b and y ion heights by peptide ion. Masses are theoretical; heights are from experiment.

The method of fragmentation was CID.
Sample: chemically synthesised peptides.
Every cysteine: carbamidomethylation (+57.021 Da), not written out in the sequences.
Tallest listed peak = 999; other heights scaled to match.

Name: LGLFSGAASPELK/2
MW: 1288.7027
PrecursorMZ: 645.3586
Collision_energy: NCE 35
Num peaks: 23
260.197 90 y2+
284.197 171 b3+
358.203 15 y7++
389.239 20 y3+
430.230 22 y9++
431.265 142 b4+
486.292 758 y4+
503.764 117 y10++
518.297 172 b5+
560.306 248 y11++
573.324 703 y5+
575.319 70 b6+
715.398 311 y7+
717.393 298 b8+
772.420 802 y8+
804.425 234 b9+
859.452 999 y9+
901.478 32 b10+
1006.520 432 y10+
1030.520 130 b11+
1119.604 10 y11+
1143.604 157 b12+
1176.626 25 y12+

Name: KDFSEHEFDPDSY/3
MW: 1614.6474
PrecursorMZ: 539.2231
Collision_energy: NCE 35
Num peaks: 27
182.081 116 y1+
244.129 4 b2+
269.113 61 y2+
304.140 2 b5++
372.669 12 b6++
384.140 5 y3+
391.198 8 b3+
437.190 36 b7++
478.230 11 b4+
481.193 29 y4+
505.199 5 y8++
510.725 79 b8++
568.238 496 b9++
596.220 17 y5+
607.272 10 b5+
613.236 8 y10++
616.765 19 b10++
674.278 337 b11++
686.770 26 y11++
717.794 999 b12++
743.288 34 y6+
744.331 124 b6+
872.331 1 y7+
873.374 4 b7+
1009.390 1 y8+
1020.442 1 b8+
1135.469 2 b9+

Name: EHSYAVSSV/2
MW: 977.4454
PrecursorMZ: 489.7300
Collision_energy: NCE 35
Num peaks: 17
205.118 166 y2+
259.106 1 b4++
267.109 14 b2+
292.150 511 y3+
344.158 18 b6++
354.141 8 b3+
387.674 16 b7++
391.219 79 y4+
425.209 33 y8++
431.190 143 b8++
517.204 12 b4+
588.241 90 b5+
625.319 5 y6+
687.310 999 b6+
712.351 7 y7+
774.342 280 b7+
861.374 201 b8+

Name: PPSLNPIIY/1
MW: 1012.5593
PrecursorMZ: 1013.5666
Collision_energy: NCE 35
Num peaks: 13
282.145 2 b3+
295.165 5 y2+
395.229 87 b4+
408.249 3 y3+
505.302 80 y4+
509.272 450 b5+
606.325 58 b6+
619.345 28 y5+
719.409 366 b7+
732.429 6 y6+
819.461 6 y7+
832.493 999 b8+
916.514 61 y8+

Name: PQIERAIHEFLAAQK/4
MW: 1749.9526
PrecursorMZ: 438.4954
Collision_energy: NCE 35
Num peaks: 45
138.089 1 y2++
147.113 57 y1+
209.126 28 y4++
226.119 77 b2+
265.668 55 y5++
275.171 45 y2+
312.677 14 b5++
315.171 3 y8+++
315.847 108 b8+++
339.203 80 b3+
346.208 246 y3+
348.195 28 b6++
358.861 528 b9+++
376.545 9 y10+++
403.724 57 y7++
404.737 61 b7++
407.884 999 b10+++
417.246 784 y4+
428.579 70 y11+++
445.579 113 b11+++
468.245 18 b4+
469.258 182 b12+++
471.593 46 y12+++
473.267 448 b8++
492.937 66 b13+++
509.288 332 y13+++
528.795 33 y9++
530.330 550 y5+
537.788 878 b9++
564.314 12 y10++
611.322 746 b10++
624.346 5 b5+
642.365 13 y11++
667.864 267 b11++
677.398 151 y6+
695.383 27 b6+
703.383 284 b12++
738.902 174 b13++
763.428 22 y13++
806.441 29 y7+
808.468 85 b7+
827.457 1 y14++
943.500 1 y8+
945.526 6 b8+
1074.569 1 b9+

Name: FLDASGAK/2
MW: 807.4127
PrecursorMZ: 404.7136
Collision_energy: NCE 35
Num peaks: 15
147.113 21 y1+
217.124 5 y5++
218.150 7 y2+
261.160 330 b2+
275.171 84 y3+
331.179 40 y7++
362.203 30 y4+
376.187 59 b3+
433.241 37 y5+
447.224 12 b4+
534.256 6 b5+
548.267 999 y6+
591.277 4 b6+
661.352 70 y7+
662.314 28 b7+

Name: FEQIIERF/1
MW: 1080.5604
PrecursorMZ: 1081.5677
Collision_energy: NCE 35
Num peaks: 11
322.187 43 y2+
405.177 130 b3+
451.230 18 y3+
518.261 99 b4+
564.314 25 y4+
631.345 39 b5+
677.398 27 y5+
760.388 33 b6+
805.457 583 y6+
916.489 628 b7+
934.499 999 y7+

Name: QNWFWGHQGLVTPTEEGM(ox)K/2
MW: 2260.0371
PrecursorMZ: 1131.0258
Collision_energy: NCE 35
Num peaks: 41
351.170 57 y3+
429.188 117 b3+
480.212 162 y4+
504.239 12 y9++
571.252 52 b9++
576.257 43 b4+
589.292 18 y11++
609.255 108 y5+
653.321 88 y12++
677.328 42 b11++
710.303 72 y6+
727.852 51 b12++
750.362 118 y14++
762.336 181 b5+
776.378 35 b13++
807.355 738 y7+
819.357 107 b6+
843.401 277 y15++
891.423 73 b15++
908.403 999 y8+
916.935 16 y16++
956.416 231 b7+
984.455 371 b17++
1007.471 187 y9+
1057.973 55 b18++
1084.475 234 b8+
1120.555 14 y10+
1141.496 25 b9+
1177.577 247 y11+
1254.580 85 b10+
1305.635 260 y12+
1353.649 316 b11+
1442.694 136 y13+
1454.696 311 b12+
1499.716 298 y14+
1551.749 19 b13+
1652.797 27 b14+
1685.795 51 y15+
1781.839 46 b15+
1832.864 45 y16+
1910.882 25 b16+

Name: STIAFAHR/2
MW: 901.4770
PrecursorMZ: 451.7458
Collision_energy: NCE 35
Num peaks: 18
175.119 437 y1+
189.087 368 b2+
265.645 58 y4++
301.164 82 y5++
302.171 739 b3+
312.178 559 y2+
357.706 443 y6++
364.690 28 b7++
373.208 418 b4+
383.215 882 y3+
408.230 260 y7++
520.277 138 b5+
530.283 999 y4+
591.314 92 b6+
601.320 833 y5+
714.405 196 y6+
728.373 46 b7+
815.452 4 y7+

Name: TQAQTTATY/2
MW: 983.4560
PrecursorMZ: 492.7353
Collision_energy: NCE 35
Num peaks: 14
182.081 522 y1+
230.114 77 b2+
283.129 485 y2+
301.151 55 b3+
354.166 303 y3+
429.209 277 b4+
455.214 311 y4+
530.257 411 b5+
556.261 377 y5+
631.305 411 b6+
684.320 178 y6+
702.342 504 b7+
755.357 27 y7+
803.389 999 b8+